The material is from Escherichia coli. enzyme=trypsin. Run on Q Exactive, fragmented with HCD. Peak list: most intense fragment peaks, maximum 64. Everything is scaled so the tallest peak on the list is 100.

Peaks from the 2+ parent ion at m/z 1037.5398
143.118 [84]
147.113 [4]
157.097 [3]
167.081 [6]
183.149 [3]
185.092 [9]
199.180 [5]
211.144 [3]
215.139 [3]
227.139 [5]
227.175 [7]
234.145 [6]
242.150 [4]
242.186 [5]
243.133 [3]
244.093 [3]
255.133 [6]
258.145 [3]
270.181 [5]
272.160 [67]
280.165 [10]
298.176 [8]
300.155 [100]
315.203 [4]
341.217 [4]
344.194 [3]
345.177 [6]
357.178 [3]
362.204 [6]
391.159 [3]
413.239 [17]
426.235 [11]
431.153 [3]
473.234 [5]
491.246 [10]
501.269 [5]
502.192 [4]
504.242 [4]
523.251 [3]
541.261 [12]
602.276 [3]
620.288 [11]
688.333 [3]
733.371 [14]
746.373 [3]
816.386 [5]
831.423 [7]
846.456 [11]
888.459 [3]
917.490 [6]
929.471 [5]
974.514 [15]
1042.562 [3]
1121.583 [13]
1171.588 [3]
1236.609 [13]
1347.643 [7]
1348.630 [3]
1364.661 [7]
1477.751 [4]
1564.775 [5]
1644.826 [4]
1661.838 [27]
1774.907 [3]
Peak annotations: 147.11 y1; 234.15 y2; 362.20 y3; 491.25 y4; 620.29 y5; 733.37 y6; 846.46 y7; 917.49 y8; 974.51 y9; 1121.58 y10; 1236.61 y11; 1364.66 y12; 1477.75 y13; 1564.78 y14; 1661.84 y15; 831.42 y15^2; 1774.91 y16; 300.16 b2; 413.24 b3; 344.19 y3-H2O; 345.18 y3-NH3; 473.23 y4-H2O; 602.28 y5-H2O; 1347.64 y12-NH3; 143.12 a1; 272.16 a2; 157.10 PS-CO internal; 167.08 PS-H2O internal; 183.15 LP-CO internal; 185.09 PS internal; 199.18 LL-CO internal; 211.14 LP internal; 215.14 EL-CO internal; 227.18 LL internal; 242.15 LQ internal; 243.13 EL internal; 244.09 QD internal; 280.17 LPS-H2O internal; 298.18 LPS internal; 357.18 LQD internal; 391.16 QDF internal; 426.24 PSLQ internal; 504.24 LQDF internal; 541.26 PSLQD internal; 688.33 PSLQDF internal
Call: [Carbamidomethyl]-LELPSLQDFGALLEEQSK - 0.65; alternatively LE[Carbamidomethyl]LPSLQDFGALLEEQSK - 0.05
Positional isomers that this scan does not fully resolve.
Observed mass: 2073.065 Da